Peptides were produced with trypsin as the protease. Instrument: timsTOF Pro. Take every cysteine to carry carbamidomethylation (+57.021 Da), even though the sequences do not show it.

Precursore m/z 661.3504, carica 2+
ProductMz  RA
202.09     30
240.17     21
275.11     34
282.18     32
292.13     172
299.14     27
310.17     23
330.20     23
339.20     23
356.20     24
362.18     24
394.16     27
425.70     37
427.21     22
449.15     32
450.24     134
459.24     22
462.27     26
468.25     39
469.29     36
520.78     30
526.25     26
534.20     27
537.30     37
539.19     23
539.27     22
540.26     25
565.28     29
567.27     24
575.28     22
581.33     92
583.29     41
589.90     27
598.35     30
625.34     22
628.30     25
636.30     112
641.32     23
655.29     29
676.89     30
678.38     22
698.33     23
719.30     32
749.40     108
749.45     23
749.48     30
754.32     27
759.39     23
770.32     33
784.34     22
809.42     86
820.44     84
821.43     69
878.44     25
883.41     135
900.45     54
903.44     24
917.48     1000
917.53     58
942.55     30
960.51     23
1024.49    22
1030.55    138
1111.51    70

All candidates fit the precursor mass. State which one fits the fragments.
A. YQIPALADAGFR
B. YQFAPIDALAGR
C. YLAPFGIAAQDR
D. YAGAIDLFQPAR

Candidate A. Matched b and y fragment ions: 9 for A, 2 for B, 0 for C and 2 for D.

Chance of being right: 0.99
Identified fragments: {"b2-NH3+": 275.11, "int(IPA)": 282.18, "b2+": 292.13, "int(QIP)": 339.20, "y3-NH3+": 362.18, "y4+": 450.24, "y9++": 459.24, "int(PALAD)": 468.25, "y5+": 565.28, "y6+": 636.30, "y7+": 749.40, "y8+": 820.44, "y9-NH3+": 900.45, "y9+": 917.48, "y10+": 1030.55}